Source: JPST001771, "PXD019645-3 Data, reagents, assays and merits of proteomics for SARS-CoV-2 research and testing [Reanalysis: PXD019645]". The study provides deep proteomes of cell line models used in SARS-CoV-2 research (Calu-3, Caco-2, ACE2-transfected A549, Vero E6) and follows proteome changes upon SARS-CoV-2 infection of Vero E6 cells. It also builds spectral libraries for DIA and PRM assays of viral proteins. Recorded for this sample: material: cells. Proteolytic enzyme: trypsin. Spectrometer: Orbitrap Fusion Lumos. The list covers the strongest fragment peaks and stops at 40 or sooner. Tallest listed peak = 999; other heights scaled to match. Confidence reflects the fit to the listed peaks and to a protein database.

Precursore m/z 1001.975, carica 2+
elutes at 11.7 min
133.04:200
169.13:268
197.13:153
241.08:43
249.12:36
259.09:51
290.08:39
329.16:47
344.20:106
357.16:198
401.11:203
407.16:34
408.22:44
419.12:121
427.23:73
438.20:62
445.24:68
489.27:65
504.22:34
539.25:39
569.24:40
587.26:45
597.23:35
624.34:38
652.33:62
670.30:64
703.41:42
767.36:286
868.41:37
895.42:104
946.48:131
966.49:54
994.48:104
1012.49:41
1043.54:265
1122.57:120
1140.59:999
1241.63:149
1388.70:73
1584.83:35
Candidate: EEC[Carbamidomethyl]PVFTPPGGETLDQVK
ID confidence: 99%
Modifications: carbamidomethylation on C3
Intensity explained: 76%
Bonds covered: 8 of 17
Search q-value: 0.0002
Stretches of unproven order: P4-V5, G10-L14, D15-K18
Explained peaks: 1140.59 (y11+), 169.13 (PV-CO internal), 1043.54 (y10+), 401.11 (b3-H2O+), 133.04 (C(cam) immonium), 357.16 (C[Carbamidomethyl]PV internal), 197.13 (PV internal), 1241.63 (y12+), 946.48 (y9+), 419.12 (b3+), 1122.57 (y11-H2O+), 344.20 (PVF internal), 1388.70 (y13+), 445.24 (PVFT internal), 489.27 (y4+), 438.20 (PPGGE internal), 259.09 (b2+), 241.08 (b2-H2O+), 539.25 (PPGGET internal), 290.08 (EC[Carbamidomethyl] internal), 249.12 (FT internal), 1584.83 (y15+), 597.23 (b5-H2O+), 504.22 (C[Carbamidomethyl]PVF internal)